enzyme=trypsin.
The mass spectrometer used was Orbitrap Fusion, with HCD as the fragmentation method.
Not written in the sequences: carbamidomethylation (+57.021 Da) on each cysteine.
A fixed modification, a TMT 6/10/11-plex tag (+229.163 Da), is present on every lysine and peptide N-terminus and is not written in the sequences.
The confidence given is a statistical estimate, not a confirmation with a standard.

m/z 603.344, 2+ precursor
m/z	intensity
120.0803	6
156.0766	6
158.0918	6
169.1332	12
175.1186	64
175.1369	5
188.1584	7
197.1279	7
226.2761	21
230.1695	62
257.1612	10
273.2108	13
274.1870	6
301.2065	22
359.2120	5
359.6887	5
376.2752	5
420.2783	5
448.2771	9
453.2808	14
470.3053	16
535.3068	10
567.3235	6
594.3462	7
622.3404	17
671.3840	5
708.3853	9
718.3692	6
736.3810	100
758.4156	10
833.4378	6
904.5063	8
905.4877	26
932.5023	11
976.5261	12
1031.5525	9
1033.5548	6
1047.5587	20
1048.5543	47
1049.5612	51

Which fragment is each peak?
175.1186 y1 +R, 274.1870 y2 +V, 470.3053 y4 +PV, 671.3840 y6 +SN, 758.4156 y7 +S, 905.4877 y8 +F, 301.2065 b1 +A, 448.2771 b2 +F, 535.3068 b3 +S, 622.3404 b4 +S, 736.3810 b5 +N, 833.4378 b6 +P, 932.5023 b7 +V, 158.0918 y1-17, 257.1612 y2-17, 453.2808 y4-17, 567.3235 y5-17, 718.3692 b5-18, 273.2108 a1, 420.2783 a2, 708.3853 a5, 904.5063 a7, 594.3462 prec-18(2+), 169.1332 internal PV-28, 197.1279 internal PV, 120.0803 imm(F), 230.1695 intact tag

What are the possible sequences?
  AFSSNPVVR	very strong, 99%

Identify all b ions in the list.
b1, b2, b3, b4, b5, b6 and b7.

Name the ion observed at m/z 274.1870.
m/z 274.1870 is assigned as y2, that is, the last 2 residues (VR), charge 1+.

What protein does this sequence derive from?
Nuclear cap-binding protein subunit 3 (NCBP3, Q53F19), residues 504 to 512.

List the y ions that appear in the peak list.
y1, y2, y4, y6, y7 and y8.